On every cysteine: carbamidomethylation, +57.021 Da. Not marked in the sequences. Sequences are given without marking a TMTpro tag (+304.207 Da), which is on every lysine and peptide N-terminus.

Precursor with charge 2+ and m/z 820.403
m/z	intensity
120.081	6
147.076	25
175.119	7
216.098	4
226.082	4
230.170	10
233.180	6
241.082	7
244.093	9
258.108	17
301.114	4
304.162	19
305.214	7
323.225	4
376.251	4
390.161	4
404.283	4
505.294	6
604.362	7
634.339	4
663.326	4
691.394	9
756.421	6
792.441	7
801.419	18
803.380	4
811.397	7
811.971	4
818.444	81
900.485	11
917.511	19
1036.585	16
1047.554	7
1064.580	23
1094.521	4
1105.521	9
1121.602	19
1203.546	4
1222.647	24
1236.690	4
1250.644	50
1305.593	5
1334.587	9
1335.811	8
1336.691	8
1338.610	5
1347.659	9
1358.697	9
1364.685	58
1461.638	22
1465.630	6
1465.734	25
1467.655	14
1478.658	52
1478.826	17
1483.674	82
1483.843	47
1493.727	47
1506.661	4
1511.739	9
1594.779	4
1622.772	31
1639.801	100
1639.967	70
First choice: RQNDVFGENEQ
Posterior probability: 0.99
Mods: only the fixed ones
Intensity explained: 52%
Backbone bonds with an ion: 7 of 10
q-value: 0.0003
Organism: Python bivittatus
Assignments: {"imm. F": 120.081, "y1": 147.076, "y2-H2O": 258.108, "int(GEN)": 301.114, "whole tag": 305.214, "y3": 390.161, "b4-NH3": 801.419, "parent-H2O++": 811.397, "b4": 818.444, "b5-NH3": 900.485, "b5": 917.511, "a6": 1036.585, "b6-NH3": 1047.554, "b6": 1064.580, "b7": 1121.602, "a8": 1222.647, "b8": 1250.644, "a9": 1336.691, "b9-NH3": 1347.659, "b9": 1364.685, "a10": 1465.734, "b10": 1493.727, "parent": 1639.801}

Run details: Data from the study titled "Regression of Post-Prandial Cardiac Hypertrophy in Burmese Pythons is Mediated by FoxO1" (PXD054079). Sample species: Python bivittatus. The sample: material: heart ventricle tissue; mixed: pooled feeding timepoints (TMT multiplex). The proteins were cleaved with trypsin. The experiment used Q Exactive HF-X as its mass spectrometer. These are deconvoluted peaks, so an ion of higher charge, the precursor included, can appear at its 1+ m/z.